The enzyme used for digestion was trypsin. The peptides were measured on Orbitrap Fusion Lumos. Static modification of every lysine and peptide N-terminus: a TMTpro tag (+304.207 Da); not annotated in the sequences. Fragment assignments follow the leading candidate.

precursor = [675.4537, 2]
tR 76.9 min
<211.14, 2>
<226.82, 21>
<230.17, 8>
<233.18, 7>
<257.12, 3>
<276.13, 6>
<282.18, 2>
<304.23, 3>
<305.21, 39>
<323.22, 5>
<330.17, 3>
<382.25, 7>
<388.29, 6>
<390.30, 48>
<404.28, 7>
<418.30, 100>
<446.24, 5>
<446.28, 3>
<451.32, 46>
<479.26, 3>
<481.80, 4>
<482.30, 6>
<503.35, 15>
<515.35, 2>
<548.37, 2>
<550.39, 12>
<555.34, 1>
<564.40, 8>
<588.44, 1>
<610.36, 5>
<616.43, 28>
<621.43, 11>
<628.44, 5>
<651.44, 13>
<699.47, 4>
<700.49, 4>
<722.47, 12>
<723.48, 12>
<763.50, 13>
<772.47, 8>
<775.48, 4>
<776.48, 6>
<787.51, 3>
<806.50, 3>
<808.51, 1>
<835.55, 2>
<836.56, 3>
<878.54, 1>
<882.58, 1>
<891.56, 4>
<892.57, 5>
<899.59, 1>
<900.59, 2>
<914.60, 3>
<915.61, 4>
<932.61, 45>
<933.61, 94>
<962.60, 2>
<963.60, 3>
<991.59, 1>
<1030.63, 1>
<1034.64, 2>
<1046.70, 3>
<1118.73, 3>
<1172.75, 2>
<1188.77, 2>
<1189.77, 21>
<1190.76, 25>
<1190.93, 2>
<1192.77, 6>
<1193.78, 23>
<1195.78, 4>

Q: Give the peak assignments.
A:
282.18 → internal PLA
305.21 → cleaved tag
390.30 → a1
418.30 → b1
451.32 → y1
515.35 → b2
564.40 → y2
651.44 → y3
699.47 → b4
722.47 → y4
835.55 → y5
899.59 → b6
914.60 → y6-18
932.61 → y6

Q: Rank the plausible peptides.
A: IPLASLK, near certain
Likely also present: VVLFQAANANAAVK/3 at m/z 675.41, with b2 503.35, y2 550.39, b3 616.43, y3 621.43, b4 763.50, y5 806.50, b5 891.56, b6 962.60, y7 991.59